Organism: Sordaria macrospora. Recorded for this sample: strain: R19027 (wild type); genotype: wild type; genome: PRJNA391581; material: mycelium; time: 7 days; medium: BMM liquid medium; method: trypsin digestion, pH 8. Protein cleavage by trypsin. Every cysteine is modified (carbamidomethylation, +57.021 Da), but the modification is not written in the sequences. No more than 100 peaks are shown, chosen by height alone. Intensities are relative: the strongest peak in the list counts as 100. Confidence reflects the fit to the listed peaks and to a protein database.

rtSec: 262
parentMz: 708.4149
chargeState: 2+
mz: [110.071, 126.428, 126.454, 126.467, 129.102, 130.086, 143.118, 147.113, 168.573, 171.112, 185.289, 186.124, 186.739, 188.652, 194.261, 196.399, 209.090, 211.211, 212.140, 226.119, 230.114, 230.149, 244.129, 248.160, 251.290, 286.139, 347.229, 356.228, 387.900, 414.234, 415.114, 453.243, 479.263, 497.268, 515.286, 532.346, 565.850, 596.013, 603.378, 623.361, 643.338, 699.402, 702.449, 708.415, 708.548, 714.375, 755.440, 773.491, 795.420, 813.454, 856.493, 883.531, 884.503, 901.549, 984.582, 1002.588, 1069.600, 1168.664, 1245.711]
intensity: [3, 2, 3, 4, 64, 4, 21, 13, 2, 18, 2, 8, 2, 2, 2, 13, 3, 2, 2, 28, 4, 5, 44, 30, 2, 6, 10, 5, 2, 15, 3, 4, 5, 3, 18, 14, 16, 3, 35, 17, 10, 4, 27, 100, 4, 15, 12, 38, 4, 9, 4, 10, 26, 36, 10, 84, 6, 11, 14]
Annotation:
* 147.113 = y1 +K
* 248.160 = y2 +T
* 347.229 = y3 +V
* 532.346 = y5 +GK
* 603.378 = y6 +A
* 702.449 = y7 +V
* 773.491 = y8 +A
* 901.549 = y9 +Q
* 1002.588 = y10 +T
* 565.850 = y11(2+) +K
* 1245.711 = y12 +D
* 623.361 = y12(2+)
* 171.112 = b2 +AV
* 286.139 = b3 +D
* 414.234 = b4 +K
* 515.286 = b5 +T
* 643.338 = b6 +Q
* 714.375 = b7 +A
* 813.454 = b8 +V
* 1069.600 = b11 +AGK
* 1168.664 = b12 +V
* 129.102 = y1-H2O
* 130.086 = y1-NH3
* 230.149 = y2-H2O
* 883.531 = y9-H2O
* 984.582 = y10-H2O
* 497.268 = b5-H2O
* 143.118 = a2
* 699.402 = p-H2O(2+)
* 708.415 = p(2+)
* 186.124 = int. GK
* 230.114 = int. TQ
* 244.129 = int. DK
* 356.228 = int. VAGK
Top candidate: AVDKTQAVAGKVTK
Chance of being right: 99%
Mods: none
Precursor mass error: +0.6 ppm
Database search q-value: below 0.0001
Protein: Elongation factor 1-alpha (TEF, Q09069)
Measured neutral mass: 1414.815 Da
Order not fixed by the main ion series: A1-V2, G10-K11